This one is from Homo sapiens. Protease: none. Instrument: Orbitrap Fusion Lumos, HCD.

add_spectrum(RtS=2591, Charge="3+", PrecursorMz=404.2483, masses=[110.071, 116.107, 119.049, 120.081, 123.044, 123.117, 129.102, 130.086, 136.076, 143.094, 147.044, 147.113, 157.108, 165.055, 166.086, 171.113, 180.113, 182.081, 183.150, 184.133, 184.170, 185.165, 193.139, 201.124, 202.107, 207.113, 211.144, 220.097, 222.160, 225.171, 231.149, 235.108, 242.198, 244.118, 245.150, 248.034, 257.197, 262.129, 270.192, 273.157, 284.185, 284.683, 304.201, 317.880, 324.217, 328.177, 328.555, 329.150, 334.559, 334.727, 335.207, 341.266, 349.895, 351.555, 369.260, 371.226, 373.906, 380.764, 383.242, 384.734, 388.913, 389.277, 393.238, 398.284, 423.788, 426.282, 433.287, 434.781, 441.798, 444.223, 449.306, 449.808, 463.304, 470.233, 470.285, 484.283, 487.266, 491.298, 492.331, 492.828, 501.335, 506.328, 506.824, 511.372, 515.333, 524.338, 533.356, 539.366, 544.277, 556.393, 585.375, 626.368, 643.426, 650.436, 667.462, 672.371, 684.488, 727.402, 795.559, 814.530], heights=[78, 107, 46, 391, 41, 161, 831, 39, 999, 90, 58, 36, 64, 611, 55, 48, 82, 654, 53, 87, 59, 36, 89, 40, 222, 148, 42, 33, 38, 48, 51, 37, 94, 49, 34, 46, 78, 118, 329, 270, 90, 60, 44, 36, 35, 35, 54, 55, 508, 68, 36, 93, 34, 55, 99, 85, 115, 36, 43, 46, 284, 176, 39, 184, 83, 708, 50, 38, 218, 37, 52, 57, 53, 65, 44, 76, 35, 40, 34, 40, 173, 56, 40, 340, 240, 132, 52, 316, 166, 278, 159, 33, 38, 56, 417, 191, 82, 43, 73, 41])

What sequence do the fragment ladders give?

The precursor has m/z 404.2483 and charge 3+, which gives a neutral mass of 1209.723 Da.

y ladder as read from the C-terminus, with water plus a proton (19.018) as the base:
y1 182.081: +163.063 = Y
y2 329.150: +147.069 = F
y4 544.277: +215.127 = a gap consistent with K + S
y5 672.371: +128.094 = K
Subtracting the last y ion from MH+: 538.36 = a gap of unknown composition

b ions in order from the N-terminus, measured from a proton (1.007):
b2 270.192: +269.185 = a gap consistent with L/I + R
b3 369.260: +99.068 = V
b4 426.282: +57.022 = G
b5 539.366: +113.084 = L/I
b6 667.462: +128.096 = K
b7 795.559: +128.097 = K
Spacing between the final b ion and MH+ minus water: 397.16 = a gap of unknown composition

From b 795.559, y 329.150 and the neutral mass: 87.03 = S

That gives [269.185 Da]VGLKKSFY; these steps do not settle the rest. Mass does not tell L from I, so L stands for either.

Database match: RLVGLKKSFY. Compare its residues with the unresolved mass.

269.185: RL, 269.185 by calculation
The whole peptide comes to 1209.723 Da, against 1209.723 measured.

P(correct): 0.99
Interpreted peaks: 136.076 is imm(Y), 426.282 is b4, 182.081 is y1, 667.462 is b6, 120.081 is imm(F), 511.372 is a5, 270.192 is b2, 539.366 is b5, 515.333 is b9 2+, 441.798 is b8 2+, 672.371 is y5, 398.284 is b7 2+, 389.277 is b7-H2O 2+, 544.277 is y4, 207.113 is SF-CO internal, 369.260 is b3, 242.198 is a2, 341.266 is a3, 257.197 is KK internal, 795.559 is b7, 650.436 is b6-NH3, 506.328 is b9-H2O 2+, 329.150 is y2, 433.287 is b8-NH3 2+, 171.113 is GL internal, 506.824 is b9-NH3 2+, 491.298 is KKSF internal, 235.108 is SF internal, 328.177 is y5-NH3 2+